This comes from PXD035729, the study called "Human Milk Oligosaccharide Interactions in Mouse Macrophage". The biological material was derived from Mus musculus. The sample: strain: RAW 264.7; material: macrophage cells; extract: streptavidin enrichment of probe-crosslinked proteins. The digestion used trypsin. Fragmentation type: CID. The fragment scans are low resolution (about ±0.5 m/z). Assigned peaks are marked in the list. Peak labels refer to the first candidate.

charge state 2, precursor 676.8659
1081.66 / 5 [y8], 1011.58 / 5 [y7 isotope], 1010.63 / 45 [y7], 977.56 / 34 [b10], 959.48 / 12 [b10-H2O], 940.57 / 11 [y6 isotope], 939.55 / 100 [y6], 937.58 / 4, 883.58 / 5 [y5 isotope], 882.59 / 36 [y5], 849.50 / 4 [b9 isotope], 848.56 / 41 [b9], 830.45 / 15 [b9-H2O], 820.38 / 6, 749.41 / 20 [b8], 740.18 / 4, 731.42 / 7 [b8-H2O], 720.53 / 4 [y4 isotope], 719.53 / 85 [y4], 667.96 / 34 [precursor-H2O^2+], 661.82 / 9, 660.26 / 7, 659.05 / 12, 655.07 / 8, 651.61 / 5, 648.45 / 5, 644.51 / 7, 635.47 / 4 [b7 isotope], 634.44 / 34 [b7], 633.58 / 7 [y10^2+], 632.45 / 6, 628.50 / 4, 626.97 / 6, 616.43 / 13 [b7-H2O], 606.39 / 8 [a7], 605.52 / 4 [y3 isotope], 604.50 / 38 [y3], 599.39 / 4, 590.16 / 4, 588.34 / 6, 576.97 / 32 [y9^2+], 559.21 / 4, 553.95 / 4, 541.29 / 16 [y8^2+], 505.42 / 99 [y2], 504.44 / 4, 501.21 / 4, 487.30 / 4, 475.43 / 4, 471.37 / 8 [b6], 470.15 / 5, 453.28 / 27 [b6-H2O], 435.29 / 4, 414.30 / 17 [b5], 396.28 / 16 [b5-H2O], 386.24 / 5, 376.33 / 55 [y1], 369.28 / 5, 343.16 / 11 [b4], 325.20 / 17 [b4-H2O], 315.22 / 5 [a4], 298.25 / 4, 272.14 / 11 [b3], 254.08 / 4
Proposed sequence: SLAAAGYDVEK(+229.16) - 99%
PTMs: a TMT 6/10/11-plex tag on K11 | Chemical formula: C57[13C]4H98N13[15N]O20 | Mass error: -1.0 ppm | Matched intensity: 86% | Backbone bonds with an ion: 10 of 10 | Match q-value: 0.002 | Taxon: Mus musculus | Precursor neutral mass: 1351.717 Da | Stretches of unproven order: none